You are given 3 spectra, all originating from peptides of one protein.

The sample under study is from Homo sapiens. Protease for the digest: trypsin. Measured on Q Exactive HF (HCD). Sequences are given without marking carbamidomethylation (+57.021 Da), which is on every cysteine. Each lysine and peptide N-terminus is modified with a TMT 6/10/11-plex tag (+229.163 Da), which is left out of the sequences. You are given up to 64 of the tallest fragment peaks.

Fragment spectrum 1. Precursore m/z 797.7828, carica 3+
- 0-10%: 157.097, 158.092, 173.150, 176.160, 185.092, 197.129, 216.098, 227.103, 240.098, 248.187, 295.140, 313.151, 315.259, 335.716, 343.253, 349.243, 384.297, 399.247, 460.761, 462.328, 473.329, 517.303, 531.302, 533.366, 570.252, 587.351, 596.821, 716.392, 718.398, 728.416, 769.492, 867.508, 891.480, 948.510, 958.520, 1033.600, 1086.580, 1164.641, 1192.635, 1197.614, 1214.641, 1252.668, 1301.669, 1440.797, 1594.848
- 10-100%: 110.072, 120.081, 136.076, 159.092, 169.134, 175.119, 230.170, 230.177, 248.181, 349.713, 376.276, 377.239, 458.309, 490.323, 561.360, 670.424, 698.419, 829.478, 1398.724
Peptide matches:
1) FIAHVPVPSQQEIEEALVR 99%
Peak identities: b3 = 561.360 | immonium H = 110.072 | cleaved tag = 230.170 | b4 = 698.419 | b4 2+ = 349.713 | b2 = 490.323 | y1 = 175.119 | immonium F = 120.081 | internal-VP-CO = 169.134 | b1 = 377.239 | a4 = 670.424 | y12 = 1398.724 | y7 = 829.478 | y4 = 458.309 | y8 = 958.520 | y6 = 716.392 | internal-VP = 197.129 | y5 = 587.351 | b5 2+ = 399.247 | y9 = 1086.580 | y11 = 1301.669 | internal-PSQ-H2O = 295.140 | a2 = 462.328 | internal-PS = 185.092 | a3 = 533.366 | internal-PS-CO = 157.097 | y14 = 1594.848 | internal-PSQ = 313.151 | y10-NH3 = 1197.614 | a1 = 349.243 | y10 = 1214.641 | internal-PSQQE = 570.252 | y1-NH3 = 158.092 | internal-SQ = 216.098

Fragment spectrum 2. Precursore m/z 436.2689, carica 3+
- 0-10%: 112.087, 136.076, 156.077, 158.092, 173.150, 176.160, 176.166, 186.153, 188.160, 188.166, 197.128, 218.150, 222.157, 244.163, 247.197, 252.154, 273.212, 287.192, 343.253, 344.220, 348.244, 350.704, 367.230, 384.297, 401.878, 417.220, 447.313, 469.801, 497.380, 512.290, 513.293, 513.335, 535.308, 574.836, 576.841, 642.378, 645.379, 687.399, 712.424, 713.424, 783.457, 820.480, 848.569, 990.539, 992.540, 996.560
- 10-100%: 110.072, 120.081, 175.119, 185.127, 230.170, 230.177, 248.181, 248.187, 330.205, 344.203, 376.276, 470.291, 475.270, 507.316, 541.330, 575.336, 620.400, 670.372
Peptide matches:
1) TRAELMK 95%
Peak identities: cleaved tag = 230.170 | y1 = 376.276 | y2 = 507.316 | b4-NH3 = 670.372 | b4 2+ = 344.203 | b3-NH3 = 541.330 | y3 = 620.400 | b2-NH3 = 470.291 | b5-NH3 = 783.457 | b2 2+ = 244.163 | b4 = 687.399 | immonium R-NH3 = 112.087 | y5 = 820.480

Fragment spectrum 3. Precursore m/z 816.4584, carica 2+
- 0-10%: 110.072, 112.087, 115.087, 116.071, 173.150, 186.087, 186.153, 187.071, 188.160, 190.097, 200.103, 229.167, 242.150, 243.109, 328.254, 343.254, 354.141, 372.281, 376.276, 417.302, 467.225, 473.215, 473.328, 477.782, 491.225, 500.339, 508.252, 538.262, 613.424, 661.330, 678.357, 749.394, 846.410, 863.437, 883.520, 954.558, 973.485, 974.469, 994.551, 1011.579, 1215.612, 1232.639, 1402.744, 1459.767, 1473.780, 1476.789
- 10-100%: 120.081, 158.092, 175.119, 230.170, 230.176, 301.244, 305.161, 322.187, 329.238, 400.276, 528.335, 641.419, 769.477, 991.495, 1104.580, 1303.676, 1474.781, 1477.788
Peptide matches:
1) VAQIQNAGLGEFR 99%
Peak identities: cleaved tag = 230.170 | b3 = 528.335 | b1 = 329.238 | a1 = 301.244 | y2 = 322.187 | b2 = 400.276 | y12 = 1303.676 | y1 = 175.119 | b4 = 641.419 | immonium F = 120.081 | y2-NH3 = 305.161 | b5 = 769.477 | y10 = 1104.580 | y9 = 991.495 | y1-NH3 = 158.092 | b8 = 1011.579 | b6 = 883.520 | a3 = 500.339 | y8 = 863.437 | y11 = 1232.639 | y7 = 749.394 | internal-AQ = 200.103 | y6 = 678.357 | y8-NH3 = 846.410 | internal-QN = 243.109 | b7 = 954.558 | a4 = 613.424 | y4 = 508.252 | y9-NH3 = 974.469 | a2 = 372.281 | y11-NH3 = 1215.612 | y4-NH3 = 491.225 | immonium R-NH3 = 112.087 | internal-QI = 242.150 | internal-GE = 187.071 | internal-NA = 186.087 | b8-NH3 = 994.551 | y6-NH3 = 661.330 | y9-H2O = 973.485

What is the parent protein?
Pre-mRNA-splicing factor ISY1 homolog (ISY1, Q9ULR0).

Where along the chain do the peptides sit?
VAQIQNAGLGEFR (57-69), TRAELMK (147-153), FIAHVPVPSQQEIEEALVR (239-257).

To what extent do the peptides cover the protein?
Coverage = 39/285 residues = 14%.